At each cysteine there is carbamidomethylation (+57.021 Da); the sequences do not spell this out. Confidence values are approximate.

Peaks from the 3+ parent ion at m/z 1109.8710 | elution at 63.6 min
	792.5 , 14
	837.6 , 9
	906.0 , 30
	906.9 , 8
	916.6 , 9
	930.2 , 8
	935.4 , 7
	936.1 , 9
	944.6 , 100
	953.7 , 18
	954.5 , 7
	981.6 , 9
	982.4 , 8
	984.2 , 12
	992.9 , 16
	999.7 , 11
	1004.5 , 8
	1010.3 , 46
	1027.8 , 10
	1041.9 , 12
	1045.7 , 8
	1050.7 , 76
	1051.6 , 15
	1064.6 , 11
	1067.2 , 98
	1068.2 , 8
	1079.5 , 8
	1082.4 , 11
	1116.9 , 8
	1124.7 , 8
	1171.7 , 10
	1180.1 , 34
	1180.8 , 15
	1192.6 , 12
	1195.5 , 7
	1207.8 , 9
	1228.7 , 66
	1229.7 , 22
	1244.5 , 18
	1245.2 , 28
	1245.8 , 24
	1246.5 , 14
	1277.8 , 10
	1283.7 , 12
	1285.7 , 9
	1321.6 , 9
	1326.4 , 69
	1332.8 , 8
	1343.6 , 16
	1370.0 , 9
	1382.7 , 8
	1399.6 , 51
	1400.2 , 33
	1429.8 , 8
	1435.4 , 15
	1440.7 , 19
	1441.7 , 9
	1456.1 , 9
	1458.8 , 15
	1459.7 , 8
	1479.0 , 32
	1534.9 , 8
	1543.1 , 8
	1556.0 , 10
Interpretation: DQQSAFYEILNMPNLNEEQRN[Deamidated]GFIQSLK
ID confidence: 0.65
Other candidates: DQQSAFYEILNMPNLN[Deamidated]EEQRNGFIQSLK (confidence 0.05); DQQSAFYEILNMPN[Deamidated]LNEEQRNGFIQSLK (confidence 0.05)
The fragments leave the site open.
Observed mass: 3326.591 Da
Marked peaks (first sequence): y7 at 792.5; y16++ at 944.6; y17++ at 1010.3; y18++ at 1067.2; y20++ at 1180.1; y21++ at 1244.5; y22++ at 1326.4; y23++ at 1399.6; y24++ at 1435.4; y25++ at 1479.0; y26++ at 1543.1; b9 at 1082.4; b10 at 1195.5; b12 at 1440.7; b17++ at 1004.5; b26++ at 1534.9; y9-H2O at 1045.7; y16-H2O++ at 935.4; b12 iso1 at 1441.7

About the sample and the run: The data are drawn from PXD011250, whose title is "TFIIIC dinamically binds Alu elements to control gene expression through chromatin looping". This one is from Homo sapiens. Sample conditions: extract: chromatin immunoprecipitation, on-bead tryptic digest. Proteolysis was carried out with trypsin. Fragmentation was carried out by CID, with LTQ Orbitrap Velos as the instrument. Expect fragment mass errors of up to 0.5 m/z.